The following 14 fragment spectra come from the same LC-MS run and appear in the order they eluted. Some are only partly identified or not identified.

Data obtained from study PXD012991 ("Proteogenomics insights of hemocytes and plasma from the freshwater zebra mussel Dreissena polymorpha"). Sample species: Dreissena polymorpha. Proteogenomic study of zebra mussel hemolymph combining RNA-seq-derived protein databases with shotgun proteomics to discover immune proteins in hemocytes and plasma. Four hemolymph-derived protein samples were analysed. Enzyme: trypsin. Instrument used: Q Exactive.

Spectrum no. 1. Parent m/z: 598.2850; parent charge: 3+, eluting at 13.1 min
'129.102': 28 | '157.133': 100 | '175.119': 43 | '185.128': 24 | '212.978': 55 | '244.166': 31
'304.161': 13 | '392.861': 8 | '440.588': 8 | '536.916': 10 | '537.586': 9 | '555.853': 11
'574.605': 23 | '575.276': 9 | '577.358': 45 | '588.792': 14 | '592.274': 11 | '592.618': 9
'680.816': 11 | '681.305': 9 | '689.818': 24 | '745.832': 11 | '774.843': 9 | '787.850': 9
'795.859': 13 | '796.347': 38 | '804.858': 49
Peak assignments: a2 at 157.133, y1 at 175.119, b2 at 185.128, y2 at 304.161, y14^3 at 574.605, y9^2 at 588.792, y11-NH3^2 at 681.305, y11^2 at 689.818, y12-NH3^2 at 745.832, y13-H2O^2 at 795.859, y13-NH3^2 at 796.347, y13^2 at 804.858
Call: ALTESDNSTREREER (0.90)
Error: -0.9 ppm
Protein match: Uncharacterized protein (DPMN_088340, A0A9D4QX75)
Residues whose order the peaks leave open: T3-E4, S5-D6, N7-E13

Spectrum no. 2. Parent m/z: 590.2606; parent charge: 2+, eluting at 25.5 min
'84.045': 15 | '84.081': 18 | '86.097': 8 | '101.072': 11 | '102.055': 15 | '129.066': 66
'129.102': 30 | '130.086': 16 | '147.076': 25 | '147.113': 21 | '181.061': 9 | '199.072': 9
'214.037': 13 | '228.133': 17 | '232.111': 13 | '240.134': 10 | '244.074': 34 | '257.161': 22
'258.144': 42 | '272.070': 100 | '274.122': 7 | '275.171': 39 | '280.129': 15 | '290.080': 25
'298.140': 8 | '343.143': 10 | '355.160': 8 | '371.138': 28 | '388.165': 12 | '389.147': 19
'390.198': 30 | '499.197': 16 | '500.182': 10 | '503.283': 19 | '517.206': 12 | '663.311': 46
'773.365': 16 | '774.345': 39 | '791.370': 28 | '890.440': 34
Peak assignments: none
Call: no confident match

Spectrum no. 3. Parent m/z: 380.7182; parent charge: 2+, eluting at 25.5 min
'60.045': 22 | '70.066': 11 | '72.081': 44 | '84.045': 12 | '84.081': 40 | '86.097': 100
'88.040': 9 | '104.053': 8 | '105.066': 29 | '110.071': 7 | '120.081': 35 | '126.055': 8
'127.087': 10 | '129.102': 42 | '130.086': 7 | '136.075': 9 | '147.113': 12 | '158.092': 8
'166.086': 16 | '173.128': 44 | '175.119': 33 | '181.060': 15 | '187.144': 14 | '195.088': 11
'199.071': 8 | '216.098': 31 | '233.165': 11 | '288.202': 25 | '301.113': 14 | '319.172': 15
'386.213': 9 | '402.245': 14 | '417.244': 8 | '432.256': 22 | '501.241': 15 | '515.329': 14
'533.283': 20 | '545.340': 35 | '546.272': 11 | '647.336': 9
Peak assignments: a1 at 60.045, imm Q-NH3 at 84.045, imm L/I at 86.097, y1-NH3 at 158.092, y1 at 175.119, b2-NH3 at 199.071, b2 at 216.098, y3 at 319.172, y4 at 432.256, y5 at 545.340
Call: SQLLSGR (0.35); alternatively SQLISGR (0.35)

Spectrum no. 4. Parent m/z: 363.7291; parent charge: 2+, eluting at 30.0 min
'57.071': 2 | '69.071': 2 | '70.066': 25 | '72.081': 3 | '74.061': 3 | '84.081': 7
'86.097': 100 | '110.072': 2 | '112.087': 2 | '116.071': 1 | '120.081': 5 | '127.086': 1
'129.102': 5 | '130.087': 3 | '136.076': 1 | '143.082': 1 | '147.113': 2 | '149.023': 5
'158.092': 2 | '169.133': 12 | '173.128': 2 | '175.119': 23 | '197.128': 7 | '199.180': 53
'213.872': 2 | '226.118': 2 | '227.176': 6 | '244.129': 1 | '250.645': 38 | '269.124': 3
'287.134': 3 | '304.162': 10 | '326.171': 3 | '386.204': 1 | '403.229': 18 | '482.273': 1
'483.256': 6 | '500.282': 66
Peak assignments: none
Call: unidentified

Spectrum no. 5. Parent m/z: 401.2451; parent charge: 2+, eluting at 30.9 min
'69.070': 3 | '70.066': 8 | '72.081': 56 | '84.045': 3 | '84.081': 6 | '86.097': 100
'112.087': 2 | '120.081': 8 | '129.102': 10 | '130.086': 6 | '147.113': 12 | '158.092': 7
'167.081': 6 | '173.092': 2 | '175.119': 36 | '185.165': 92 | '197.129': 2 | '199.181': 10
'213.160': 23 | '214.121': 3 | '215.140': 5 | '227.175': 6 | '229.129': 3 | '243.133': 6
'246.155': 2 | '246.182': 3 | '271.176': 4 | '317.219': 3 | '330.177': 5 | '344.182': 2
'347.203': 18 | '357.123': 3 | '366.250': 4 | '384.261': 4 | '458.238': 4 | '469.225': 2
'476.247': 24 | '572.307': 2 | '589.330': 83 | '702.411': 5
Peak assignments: imm V at 72.081, imm E-H2O at 84.045, imm L/I at 86.097, imm R-NH3 at 112.087, y1-NH3 at 158.092, int TA at 173.092, y1 at 175.119, a2 at 185.165, int IL-CO at 199.181, b2 at 213.160, int LE-CO at 215.140, int IL at 227.175, y2-NH3 at 229.129, int LE at 243.133, y2 at 246.155, y3-NH3 at 330.177, int LET at 344.182, y3 at 347.203, y4-H2O at 458.238, y4 at 476.247, y5-NH3 at 572.307, y5 at 589.330, y6 at 702.411
Call: VILETAR (0.95)
Error: +0.1 ppm
Protein match: Uncharacterized protein (DPMN_084086, A0A9D4BI99)
Residues whose order the peaks leave open: none

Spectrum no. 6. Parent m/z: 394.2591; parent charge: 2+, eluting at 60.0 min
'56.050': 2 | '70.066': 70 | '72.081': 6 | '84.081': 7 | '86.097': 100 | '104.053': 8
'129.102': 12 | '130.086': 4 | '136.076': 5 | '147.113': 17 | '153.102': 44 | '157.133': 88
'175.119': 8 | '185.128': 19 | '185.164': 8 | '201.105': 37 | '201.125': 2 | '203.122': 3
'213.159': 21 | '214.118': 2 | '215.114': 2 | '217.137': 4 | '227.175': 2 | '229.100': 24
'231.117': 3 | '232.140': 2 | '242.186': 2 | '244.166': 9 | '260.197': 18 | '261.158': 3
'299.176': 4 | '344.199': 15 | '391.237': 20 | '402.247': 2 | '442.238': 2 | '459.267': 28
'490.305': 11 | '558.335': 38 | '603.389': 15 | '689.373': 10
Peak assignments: imm V at 72.081, imm K-NH3 at 84.081, imm L/I at 86.097, imm M at 104.053, y1-H2O at 129.102, y1-NH3 at 130.086, y1 at 147.113, a2 at 157.133, b2 at 185.128, int LV-CO at 185.164, int VM-CO at 203.122, int LV at 213.159, int IL at 227.175, int VM at 231.117, y2-H2O at 242.186, y2 at 260.197, int LVM at 344.199, y3 at 391.237, y4 at 490.305, y5 at 603.389
Call: AILVMLK (0.90)
Error: -0.1 ppm
Protein match: Eukaryotic translation initiation factor 3 subunit C (DPMN_006469, A0A9D4MRZ6)
Residues whose order the peaks leave open: A1-I2

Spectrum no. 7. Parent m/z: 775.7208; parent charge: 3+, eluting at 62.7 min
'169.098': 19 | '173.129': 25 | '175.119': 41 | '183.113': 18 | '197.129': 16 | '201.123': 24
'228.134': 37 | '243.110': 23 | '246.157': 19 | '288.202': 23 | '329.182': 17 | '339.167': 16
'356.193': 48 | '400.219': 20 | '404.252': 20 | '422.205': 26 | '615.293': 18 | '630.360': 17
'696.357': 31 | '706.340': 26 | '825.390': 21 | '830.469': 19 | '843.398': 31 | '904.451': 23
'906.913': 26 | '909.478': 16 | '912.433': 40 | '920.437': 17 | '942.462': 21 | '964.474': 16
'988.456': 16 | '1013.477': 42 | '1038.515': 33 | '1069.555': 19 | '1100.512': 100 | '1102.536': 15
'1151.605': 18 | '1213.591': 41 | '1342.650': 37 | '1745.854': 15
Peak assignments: none
Call: none found

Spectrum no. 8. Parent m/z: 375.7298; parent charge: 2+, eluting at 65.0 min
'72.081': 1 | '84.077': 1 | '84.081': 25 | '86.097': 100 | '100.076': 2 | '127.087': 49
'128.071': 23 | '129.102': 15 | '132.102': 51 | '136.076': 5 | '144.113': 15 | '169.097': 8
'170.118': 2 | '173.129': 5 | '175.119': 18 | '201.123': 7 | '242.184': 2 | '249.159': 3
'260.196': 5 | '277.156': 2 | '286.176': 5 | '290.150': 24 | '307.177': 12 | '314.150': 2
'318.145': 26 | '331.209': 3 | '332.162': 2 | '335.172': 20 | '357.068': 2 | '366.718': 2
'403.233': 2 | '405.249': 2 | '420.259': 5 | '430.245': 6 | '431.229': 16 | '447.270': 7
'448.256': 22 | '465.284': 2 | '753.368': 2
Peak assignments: none
Call: no confident match

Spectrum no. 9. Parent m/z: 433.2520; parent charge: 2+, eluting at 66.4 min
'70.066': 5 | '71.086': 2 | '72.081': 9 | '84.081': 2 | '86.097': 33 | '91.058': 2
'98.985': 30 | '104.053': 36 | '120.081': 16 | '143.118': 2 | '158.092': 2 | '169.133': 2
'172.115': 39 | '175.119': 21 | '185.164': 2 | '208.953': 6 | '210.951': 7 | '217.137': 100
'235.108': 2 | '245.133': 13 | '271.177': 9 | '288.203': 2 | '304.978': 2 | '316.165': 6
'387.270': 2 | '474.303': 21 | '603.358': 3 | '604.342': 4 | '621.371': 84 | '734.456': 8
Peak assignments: imm V at 72.081, imm L/I at 86.097, imm M at 104.053, imm F at 120.081, y1-NH3 at 158.092, y1 at 175.119, a2 at 217.137, b2 at 245.133, y4 at 474.303, y5-H2O at 603.358, y5-NH3 at 604.342, y5 at 621.371, y6 at 734.456
Call: MLFTVVR (0.75)

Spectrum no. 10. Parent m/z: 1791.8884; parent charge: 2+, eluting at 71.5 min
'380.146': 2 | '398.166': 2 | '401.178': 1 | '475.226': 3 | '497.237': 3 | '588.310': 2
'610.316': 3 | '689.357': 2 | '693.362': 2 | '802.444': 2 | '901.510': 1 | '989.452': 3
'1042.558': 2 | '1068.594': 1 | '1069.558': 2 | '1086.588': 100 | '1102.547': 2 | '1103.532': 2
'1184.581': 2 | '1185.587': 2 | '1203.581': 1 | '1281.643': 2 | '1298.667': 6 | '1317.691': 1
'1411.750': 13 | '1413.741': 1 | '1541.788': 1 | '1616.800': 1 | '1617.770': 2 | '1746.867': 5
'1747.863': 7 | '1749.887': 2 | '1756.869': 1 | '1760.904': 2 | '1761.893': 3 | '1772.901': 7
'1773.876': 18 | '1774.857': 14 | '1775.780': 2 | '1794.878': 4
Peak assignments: none
Call: no confident match

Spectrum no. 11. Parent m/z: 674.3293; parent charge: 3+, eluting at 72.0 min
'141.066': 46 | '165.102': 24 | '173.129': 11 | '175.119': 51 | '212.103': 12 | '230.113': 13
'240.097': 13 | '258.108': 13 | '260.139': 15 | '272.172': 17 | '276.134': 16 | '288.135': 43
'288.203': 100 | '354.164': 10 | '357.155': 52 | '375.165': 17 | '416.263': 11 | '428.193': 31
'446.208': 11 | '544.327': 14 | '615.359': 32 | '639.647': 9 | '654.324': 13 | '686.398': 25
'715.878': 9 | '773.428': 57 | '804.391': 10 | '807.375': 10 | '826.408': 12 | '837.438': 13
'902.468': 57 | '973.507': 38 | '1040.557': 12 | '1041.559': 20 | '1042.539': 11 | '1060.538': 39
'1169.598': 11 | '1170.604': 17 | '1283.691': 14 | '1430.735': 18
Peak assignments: none
Call: unassigned

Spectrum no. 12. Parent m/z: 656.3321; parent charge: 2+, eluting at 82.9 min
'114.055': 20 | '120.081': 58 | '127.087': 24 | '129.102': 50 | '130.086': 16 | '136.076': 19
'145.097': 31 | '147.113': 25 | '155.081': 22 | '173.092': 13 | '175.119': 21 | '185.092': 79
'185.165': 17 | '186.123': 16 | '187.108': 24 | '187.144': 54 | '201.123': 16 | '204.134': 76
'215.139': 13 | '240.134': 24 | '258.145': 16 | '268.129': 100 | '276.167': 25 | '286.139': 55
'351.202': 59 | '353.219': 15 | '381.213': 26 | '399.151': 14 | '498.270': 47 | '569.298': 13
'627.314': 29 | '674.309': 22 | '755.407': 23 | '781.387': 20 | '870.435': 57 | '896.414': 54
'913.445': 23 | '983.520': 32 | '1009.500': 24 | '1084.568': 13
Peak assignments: b1 at 114.055, y1 at 175.119, b2 at 185.092, a3 at 258.145, b3-H2O at 268.129, b3 at 286.139, b4-H2O at 381.213, y6-NH3 at 781.387, y7-NH3 at 896.414, y7 at 913.445, b9 at 1009.500
Call: (+42.01)-AATIDAHMRQR (0.40); alternatively (+42.01)-AATDIAHMRQR (0.05)

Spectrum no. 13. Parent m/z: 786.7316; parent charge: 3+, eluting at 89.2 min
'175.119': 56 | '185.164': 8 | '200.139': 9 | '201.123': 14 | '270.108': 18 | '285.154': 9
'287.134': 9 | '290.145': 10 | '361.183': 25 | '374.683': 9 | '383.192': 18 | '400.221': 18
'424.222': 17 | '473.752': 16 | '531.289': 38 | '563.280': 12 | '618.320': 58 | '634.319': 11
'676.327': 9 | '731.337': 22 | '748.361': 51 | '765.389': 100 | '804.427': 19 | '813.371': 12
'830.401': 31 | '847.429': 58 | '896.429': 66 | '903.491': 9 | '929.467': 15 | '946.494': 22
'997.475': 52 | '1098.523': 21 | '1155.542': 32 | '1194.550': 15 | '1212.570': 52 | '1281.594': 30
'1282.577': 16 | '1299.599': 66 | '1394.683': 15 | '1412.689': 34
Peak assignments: none
Call: none found

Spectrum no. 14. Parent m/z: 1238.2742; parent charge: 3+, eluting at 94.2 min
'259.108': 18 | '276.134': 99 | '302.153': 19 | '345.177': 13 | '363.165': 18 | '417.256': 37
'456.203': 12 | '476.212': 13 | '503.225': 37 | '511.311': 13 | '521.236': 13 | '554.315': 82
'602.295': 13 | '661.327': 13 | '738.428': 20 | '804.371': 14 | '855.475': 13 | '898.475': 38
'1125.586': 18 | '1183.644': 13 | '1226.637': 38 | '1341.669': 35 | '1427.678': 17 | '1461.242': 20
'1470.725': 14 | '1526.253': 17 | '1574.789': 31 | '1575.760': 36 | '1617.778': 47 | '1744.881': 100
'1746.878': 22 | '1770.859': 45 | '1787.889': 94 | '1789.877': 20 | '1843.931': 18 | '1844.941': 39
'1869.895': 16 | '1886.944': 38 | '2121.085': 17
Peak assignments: none
Call: unassigned